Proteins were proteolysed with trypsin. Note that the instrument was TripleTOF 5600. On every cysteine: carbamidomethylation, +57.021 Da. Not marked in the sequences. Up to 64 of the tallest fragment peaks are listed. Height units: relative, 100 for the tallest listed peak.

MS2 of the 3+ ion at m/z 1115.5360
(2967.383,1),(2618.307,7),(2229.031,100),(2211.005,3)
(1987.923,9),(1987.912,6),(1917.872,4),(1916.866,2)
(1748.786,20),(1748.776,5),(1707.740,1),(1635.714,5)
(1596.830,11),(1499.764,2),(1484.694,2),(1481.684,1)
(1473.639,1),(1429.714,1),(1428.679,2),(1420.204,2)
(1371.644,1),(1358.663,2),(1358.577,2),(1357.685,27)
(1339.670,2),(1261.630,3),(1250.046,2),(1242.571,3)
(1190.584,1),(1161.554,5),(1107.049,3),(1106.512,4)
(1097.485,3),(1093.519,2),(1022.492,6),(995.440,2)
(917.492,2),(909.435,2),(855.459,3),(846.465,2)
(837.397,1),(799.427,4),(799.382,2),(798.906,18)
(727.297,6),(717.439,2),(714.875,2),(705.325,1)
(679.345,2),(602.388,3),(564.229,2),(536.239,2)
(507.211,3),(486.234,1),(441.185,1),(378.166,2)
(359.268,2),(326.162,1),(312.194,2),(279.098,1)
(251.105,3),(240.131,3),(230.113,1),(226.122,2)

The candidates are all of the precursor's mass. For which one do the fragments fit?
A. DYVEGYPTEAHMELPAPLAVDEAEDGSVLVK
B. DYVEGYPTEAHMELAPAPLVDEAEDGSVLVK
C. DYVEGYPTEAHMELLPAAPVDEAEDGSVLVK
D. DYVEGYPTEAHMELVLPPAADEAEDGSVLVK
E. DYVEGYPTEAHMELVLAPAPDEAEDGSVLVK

DYVEGYPTEAHMELLPAAPVDEAEDGSVLVK, listed as C. Matches (b and y ions) = 14 for A, 14 for B, 23 for C, 14 for D and 14 for E.

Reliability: confident
Peak identities:
a2: 251.11
b2: 279.10
y3: 359.27
b3: 378.17
b4: 507.21
a5: 536.24
b5: 564.23
y6: 602.39
y13 2+: 679.35
y14 2+: 714.88
b6: 727.30
y16 2+: 798.91
y8: 846.47
y17 2+: 855.46
y9: 917.49
y11: 1161.55
y13-H2O: 1339.67
y13: 1357.69
y15: 1499.76
y16: 1596.83
b14: 1635.71
b15: 1748.79
b17: 1916.87
b18: 1987.91
y25: 2618.31
y28: 2967.38